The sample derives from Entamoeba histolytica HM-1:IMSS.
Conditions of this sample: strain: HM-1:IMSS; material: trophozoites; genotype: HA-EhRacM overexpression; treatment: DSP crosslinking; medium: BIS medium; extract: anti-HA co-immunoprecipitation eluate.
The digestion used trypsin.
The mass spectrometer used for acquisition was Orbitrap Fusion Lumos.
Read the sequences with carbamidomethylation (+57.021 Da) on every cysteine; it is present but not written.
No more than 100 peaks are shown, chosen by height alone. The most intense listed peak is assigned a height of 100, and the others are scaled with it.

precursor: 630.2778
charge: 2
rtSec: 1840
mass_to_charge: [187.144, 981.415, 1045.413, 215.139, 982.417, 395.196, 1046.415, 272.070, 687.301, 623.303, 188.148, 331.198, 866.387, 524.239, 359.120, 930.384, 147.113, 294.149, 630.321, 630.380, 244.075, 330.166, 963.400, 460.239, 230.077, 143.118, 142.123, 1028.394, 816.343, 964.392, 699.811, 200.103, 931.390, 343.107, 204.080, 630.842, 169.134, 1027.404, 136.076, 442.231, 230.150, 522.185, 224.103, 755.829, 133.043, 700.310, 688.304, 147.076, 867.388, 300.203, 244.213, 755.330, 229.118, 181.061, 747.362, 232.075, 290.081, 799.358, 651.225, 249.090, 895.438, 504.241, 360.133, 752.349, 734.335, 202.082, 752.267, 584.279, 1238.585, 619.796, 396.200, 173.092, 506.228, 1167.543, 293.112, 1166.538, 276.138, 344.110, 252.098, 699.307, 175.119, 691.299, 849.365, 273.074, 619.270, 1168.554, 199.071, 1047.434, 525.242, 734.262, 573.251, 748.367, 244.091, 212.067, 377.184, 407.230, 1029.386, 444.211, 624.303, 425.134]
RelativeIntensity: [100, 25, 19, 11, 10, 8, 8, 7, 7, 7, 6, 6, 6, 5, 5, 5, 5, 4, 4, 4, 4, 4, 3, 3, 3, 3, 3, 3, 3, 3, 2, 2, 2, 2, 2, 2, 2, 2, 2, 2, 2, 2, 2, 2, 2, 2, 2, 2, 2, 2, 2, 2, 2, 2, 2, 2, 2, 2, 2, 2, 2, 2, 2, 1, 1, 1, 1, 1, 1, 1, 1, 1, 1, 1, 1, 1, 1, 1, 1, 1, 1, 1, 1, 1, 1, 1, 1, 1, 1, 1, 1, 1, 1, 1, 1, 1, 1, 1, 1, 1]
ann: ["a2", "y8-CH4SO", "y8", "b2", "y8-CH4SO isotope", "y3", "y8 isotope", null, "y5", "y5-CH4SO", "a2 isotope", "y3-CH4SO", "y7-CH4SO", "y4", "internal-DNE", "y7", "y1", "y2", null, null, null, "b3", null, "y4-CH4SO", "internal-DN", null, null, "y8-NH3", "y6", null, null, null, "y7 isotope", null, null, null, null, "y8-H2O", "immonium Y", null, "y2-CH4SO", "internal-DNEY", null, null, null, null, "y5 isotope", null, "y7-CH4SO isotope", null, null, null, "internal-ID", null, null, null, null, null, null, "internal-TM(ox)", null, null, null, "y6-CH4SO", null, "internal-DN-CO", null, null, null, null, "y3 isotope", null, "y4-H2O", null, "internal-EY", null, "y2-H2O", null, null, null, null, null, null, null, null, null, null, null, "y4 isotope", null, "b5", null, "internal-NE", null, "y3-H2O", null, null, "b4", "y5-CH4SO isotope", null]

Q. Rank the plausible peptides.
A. TIDNEYETM(ox)K
Confidence: confident
Another precursor seems to contribute: ECAQCASNAFKDENNK [z=3] - b2 (290.081) | y4 (504.241) | y5 (619.270) | y6 (747.362) | y10 (1166.538)